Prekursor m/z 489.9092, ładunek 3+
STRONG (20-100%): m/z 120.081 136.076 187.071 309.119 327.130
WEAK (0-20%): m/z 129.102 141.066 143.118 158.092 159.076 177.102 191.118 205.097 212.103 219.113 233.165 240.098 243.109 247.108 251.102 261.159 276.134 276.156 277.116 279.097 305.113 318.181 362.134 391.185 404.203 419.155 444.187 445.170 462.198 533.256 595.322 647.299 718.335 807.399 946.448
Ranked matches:
1. GFAFVDLANAADEK: 0.99
Mods: none | Calculated monoisotopic mass: 1466.7042 Da | Matched intensity: 20% | Cleavages seen: 8 of 13 | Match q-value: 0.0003 | Order taken from the database: G1-F2, F4-V5, D6-L7, E13-K14
Peak identities: {"y2": 276.156, "y3": 391.185, "y5": 533.256, "y6": 647.299, "y7": 718.335, "y9": 946.448, "b2": 205.097, "b3": 276.134, "y1-H2O": 129.102, "a2": 177.102, "imm F": 120.081}

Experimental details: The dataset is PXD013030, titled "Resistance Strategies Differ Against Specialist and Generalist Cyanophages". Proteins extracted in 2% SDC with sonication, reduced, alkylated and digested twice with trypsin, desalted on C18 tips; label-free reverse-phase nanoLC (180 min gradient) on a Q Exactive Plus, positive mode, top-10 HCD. Recorded for this sample: organism: Synechococcus; treatment: cyanophage infection. The peptides result from digestion with trypsin. MS/MS fragmentation: HCD.